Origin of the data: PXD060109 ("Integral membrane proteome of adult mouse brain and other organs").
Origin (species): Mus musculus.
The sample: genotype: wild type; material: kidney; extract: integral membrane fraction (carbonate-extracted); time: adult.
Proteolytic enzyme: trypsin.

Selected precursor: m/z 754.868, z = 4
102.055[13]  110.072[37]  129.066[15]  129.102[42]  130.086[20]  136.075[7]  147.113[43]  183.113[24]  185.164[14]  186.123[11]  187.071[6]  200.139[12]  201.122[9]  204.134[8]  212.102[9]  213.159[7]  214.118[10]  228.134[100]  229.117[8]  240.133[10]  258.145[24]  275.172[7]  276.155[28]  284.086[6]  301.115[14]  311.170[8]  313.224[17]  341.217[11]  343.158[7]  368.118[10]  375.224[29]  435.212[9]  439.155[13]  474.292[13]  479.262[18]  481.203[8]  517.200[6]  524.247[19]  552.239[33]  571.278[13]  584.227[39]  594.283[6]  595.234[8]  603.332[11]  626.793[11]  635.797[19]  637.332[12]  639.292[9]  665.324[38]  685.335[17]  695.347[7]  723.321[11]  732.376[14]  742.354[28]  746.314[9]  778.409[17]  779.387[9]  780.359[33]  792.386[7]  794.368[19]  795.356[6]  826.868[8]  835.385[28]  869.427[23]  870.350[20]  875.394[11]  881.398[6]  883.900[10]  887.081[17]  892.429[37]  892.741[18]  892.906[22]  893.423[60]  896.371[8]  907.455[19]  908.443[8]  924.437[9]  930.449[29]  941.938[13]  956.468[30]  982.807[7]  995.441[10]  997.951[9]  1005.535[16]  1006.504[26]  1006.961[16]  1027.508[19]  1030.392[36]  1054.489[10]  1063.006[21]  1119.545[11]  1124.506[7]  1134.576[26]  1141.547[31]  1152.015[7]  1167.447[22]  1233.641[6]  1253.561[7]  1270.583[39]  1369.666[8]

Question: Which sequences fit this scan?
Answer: AGVLADDHLIEVNGENVENASHEEVVEK
Reliability: 0.99

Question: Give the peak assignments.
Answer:
- 147.113: y1
- 276.155: y2
- 375.224: y3
- 474.292: y4
- 603.332: y5
- 732.376: y6
- 869.427: y7
- 956.468: y8
- 1027.508: y9
- 1141.547: y10
- 571.278: y10++
- 1270.583: y11
- 635.797: y11++
- 1369.666: y12
- 685.335: y12++
- 742.354: y13++
- 835.385: y15++
- 941.938: y17++
- 1063.006: y19++
- 1119.545: y20++
- 792.386: y21+++
- 892.741: y24+++
- 930.449: y25+++
- 129.066: b2
- 228.134: b3
- 341.217: b4
- 1005.535: b10
- 1134.576: b11
- 1233.641: b12
- 129.102: y1-H2O
- 130.086: y1-NH3
- 258.145: y2-H2O
- 1124.506: y10-NH3
- 1253.561: y11-NH3
- 626.793: y11-H2O++
- 826.868: y15-NH3++
- 883.900: y16-NH3++
- 997.951: y18-NH3++
- 1054.489: y19-NH3++
- 200.139: a3
- 313.224: a4
- 185.164: int(VL-CO)
- 186.123: int(VN-CO)
- 187.071: int(AD)
- 201.122: int(EV-CO)
- 213.159: int(VL)
- 214.118: int(VN)
- 229.117: int(EV)
- 301.115: int(NGE)
- 368.118: int(DDH)
- 439.155: int(ADDH)
- 479.262: int(DHLI)
- 481.203: int(DDHL)
- 102.055: Imm-E
- 110.072: Imm-H

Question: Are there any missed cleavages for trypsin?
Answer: None.

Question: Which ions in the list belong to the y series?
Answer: y1, y2, y3, y4, y5, y6, y7, y8, y9, y10, y11, y12, y13, y15, y17, y19, y20, y21, y24 and y25.